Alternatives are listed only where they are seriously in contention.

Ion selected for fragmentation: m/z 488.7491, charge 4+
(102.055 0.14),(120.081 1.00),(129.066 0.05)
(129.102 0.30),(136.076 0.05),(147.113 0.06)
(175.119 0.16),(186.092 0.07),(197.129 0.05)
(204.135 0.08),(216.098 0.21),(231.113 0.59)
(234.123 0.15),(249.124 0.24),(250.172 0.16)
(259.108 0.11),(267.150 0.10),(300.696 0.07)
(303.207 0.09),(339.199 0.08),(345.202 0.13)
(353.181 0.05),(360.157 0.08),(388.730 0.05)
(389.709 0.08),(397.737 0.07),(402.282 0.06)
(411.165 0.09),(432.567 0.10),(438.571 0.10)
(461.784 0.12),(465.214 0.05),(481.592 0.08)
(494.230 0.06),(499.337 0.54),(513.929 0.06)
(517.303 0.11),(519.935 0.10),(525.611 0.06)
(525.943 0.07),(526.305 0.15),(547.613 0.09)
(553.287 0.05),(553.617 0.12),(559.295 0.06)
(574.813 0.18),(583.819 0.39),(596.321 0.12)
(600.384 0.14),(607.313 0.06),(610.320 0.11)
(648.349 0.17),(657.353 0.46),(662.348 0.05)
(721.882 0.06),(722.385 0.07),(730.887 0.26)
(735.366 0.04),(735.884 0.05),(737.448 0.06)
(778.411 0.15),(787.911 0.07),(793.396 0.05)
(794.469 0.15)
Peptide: EFTNFFDEKGHTPVKR
Match confidence: 99%
Formula: C89H130N24O26
Calculated mass: 1950.9588 Da
Share of listed intensity explained: 63%
Cleavages seen: 13 of 15
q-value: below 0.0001
Protein: Alanine--tRNA ligase (alaS, P61710)
Order not shown by the fragments: E1-F2, V14-K15
Interpreted peaks:
(102.055 0.14) [a1],(120.081 1.00) [imm F],(129.066 0.05) [unknown]
(129.102 0.30) [unknown],(136.076 0.05) [unknown],(147.113 0.06) [unknown]
(175.119 0.16) [y1],(186.092 0.07) [unknown],(197.129 0.05) [int(PV)]
(204.135 0.08) [unknown],(216.098 0.21) [int(TN)],(231.113 0.59) [unknown]
(234.123 0.15) [unknown],(249.124 0.24) [a2],(250.172 0.16) [y4^2]
(259.108 0.11) [b2-18],(267.150 0.10) [unknown],(300.696 0.07) [y5^2]
(303.207 0.09) [unknown],(339.199 0.08) [unknown],(345.202 0.13) [unknown]
(353.181 0.05) [unknown],(360.157 0.08) [b3-18],(388.730 0.05) [y7-18^2]
(389.709 0.08) [unknown],(397.737 0.07) [y7^2],(402.282 0.06) [y3]
(411.165 0.09) [unknown],(432.567 0.10) [unknown],(438.571 0.10) [y11^3]
(461.784 0.12) [y8^2],(465.214 0.05) [unknown],(481.592 0.08) [unknown]
(494.230 0.06) [unknown],(499.337 0.54) [y4],(513.929 0.06) [unknown]
(517.303 0.11) [y9-18^2],(519.935 0.10) [unknown],(525.611 0.06) [y13^3]
(525.943 0.07) [y13^3 isotope],(526.305 0.15) [y9^2],(547.613 0.09) [unknown]
(553.287 0.05) [unknown],(553.617 0.12) [unknown],(559.295 0.06) [y14^3]
(574.813 0.18) [y10-18^2],(583.819 0.39) [y10^2],(596.321 0.12) [unknown]
(600.384 0.14) [y5],(607.313 0.06) [unknown],(610.320 0.11) [unknown]
(648.349 0.17) [y11-18^2],(657.353 0.46) [y11^2],(662.348 0.05) [unknown]
(721.882 0.06) [y12-18^2],(722.385 0.07) [y12-18^2 isotope],(730.887 0.26) [y12^2]
(735.366 0.04) [unknown],(735.884 0.05) [unknown],(737.448 0.06) [y6]
(778.411 0.15) [unknown],(787.911 0.07) [y13^2],(793.396 0.05) [unknown]
(794.469 0.15) [y7]

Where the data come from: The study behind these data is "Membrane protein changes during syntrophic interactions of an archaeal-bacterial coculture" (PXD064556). Species listed for the study: Nitratidesulfovibrio vulgaris str. Hildenborough and Methanococcus maripaludis S2. The sample: treatment: monoculture; material: whole cells; medium: CCMA medium, anaerobic, 37 °C; time: stationary phase. Protease: trypsin. The instrument was Orbitrap Exploris 480, and the fragmentation method was HCD.